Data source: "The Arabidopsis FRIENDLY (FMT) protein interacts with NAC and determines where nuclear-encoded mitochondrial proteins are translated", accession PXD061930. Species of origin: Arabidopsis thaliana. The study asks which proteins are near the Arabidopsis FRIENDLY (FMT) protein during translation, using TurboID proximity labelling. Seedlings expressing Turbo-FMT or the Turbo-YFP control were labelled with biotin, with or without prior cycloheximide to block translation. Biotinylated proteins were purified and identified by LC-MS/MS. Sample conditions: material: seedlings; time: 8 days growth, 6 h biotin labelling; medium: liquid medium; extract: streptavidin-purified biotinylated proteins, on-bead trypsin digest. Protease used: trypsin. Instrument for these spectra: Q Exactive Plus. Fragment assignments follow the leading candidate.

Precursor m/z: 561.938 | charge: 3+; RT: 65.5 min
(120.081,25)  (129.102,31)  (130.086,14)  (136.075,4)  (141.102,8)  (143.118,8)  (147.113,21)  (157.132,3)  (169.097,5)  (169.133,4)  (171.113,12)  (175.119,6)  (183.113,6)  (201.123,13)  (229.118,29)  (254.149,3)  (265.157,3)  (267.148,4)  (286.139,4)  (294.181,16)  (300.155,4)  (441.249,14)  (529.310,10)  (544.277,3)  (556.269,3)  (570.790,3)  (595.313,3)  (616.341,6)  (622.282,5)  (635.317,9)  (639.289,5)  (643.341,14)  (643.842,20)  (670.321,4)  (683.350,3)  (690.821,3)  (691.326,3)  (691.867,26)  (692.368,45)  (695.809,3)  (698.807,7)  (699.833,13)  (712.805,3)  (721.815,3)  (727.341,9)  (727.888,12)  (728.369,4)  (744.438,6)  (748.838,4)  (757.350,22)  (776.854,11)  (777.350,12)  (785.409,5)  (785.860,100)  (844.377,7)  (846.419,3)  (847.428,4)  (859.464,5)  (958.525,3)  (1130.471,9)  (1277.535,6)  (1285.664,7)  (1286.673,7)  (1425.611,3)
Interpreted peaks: y1 at 147.113 | y2 at 294.181 | y3 at 441.249 | y4 at 556.269 | y5 at 670.321 | y6 at 727.341 | y9²⁺ at 570.790 | y10²⁺ at 635.317 | y11²⁺ at 699.833 | y12²⁺ at 757.350 | y13²⁺ at 785.860 | b2 at 171.113 | b3 at 286.139 | b11²⁺ at 622.282 | b12²⁺ at 695.809 | y1-H2O at 129.102 | y1-NH3 at 130.086 | y11-H2O²⁺ at 690.821 | y11-NH3²⁺ at 691.326 | y12-NH3²⁺ at 748.838 | y13-H2O²⁺ at 776.854 | y13-NH3²⁺ at 777.350 | a2 at 143.118 | F immonium at 120.081
Interpretation: LGDEEREKGNDFFK (uncertain); or IGDEEREKGNDFFK (uncertain)
Mass alone cannot separate the I and L versions.
Neutral mass: 1682.792 Da
Likely also present: LDAPPTEVDKSPGSIR, 3+, precursor 561.30. Ions: y1 at 175.119 | b2 at 229.118 | b3 at 300.155 | y5 at 529.310 | y6 at 616.341 | y7 at 744.438 | y8 at 859.464 | y9 at 958.525